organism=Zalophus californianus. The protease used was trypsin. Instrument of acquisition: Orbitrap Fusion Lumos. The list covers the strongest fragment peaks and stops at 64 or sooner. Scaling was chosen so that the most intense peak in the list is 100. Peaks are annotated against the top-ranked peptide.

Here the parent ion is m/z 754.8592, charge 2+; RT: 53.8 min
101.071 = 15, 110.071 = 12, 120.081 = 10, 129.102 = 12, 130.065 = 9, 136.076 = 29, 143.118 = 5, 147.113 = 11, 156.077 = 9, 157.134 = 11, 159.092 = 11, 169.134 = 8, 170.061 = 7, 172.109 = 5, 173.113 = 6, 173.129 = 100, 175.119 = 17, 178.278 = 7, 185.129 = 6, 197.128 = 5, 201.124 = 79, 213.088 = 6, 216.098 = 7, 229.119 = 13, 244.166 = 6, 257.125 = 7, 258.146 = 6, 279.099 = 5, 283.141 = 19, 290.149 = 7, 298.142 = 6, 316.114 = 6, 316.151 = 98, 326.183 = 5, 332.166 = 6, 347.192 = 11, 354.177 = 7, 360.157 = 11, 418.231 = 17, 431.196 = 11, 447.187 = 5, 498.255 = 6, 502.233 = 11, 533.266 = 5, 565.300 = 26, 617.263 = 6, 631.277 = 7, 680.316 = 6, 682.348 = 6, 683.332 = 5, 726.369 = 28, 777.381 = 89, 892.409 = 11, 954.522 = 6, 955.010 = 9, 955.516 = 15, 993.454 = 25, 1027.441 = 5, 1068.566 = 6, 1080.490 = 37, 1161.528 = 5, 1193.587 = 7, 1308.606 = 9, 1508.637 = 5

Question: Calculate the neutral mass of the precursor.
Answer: Neutral mass = 2 × (m/z − 1.00728) = 1507.704 Da.

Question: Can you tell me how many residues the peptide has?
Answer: It has 14 residues.

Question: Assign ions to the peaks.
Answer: [(120.081, "imm F"), (129.102, "y1-H2O"), (147.113, "y1"), (173.129, "a2"), (201.124, "b2"), (213.088, "internal DP"), (229.119, "internal LD"), (258.146, "y2-H2O"), (290.149, "internal FAA"), (298.142, "b3-H2O"), (316.151, "b3"), (347.192, "y3"), (360.157, "internal PDF"), (418.231, "y4"), (431.196, "internal PDFA"), (498.255, "b5-H2O"), (502.233, "internal PDFAA"), (565.300, "y5"), (631.277, "internal PDFAAE"), (777.381, "y7"), (892.409, "y8"), (993.454, "y9"), (1080.490, "y10"), (1193.587, "y11"), (1308.606, "y12")]

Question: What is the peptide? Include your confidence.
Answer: {"SLDLSTDPDFAAEK": "99%"}

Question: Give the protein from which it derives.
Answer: Angiotensinogen (AGT, A0A6J2D9B9), residues 228 to 241.

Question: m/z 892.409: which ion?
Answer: Ion: y8. m/z: 892.409. Corresponds to the last 8 residues (DPDFAAEK), charge 1+.

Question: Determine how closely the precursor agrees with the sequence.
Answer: The error is -0.2 ppm, given a calculated m/z of 754.8594.

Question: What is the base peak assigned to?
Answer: The peak at m/z 173.129 is the ion a2, which here means the first 2 residues (SL), charge 1+, minus CO.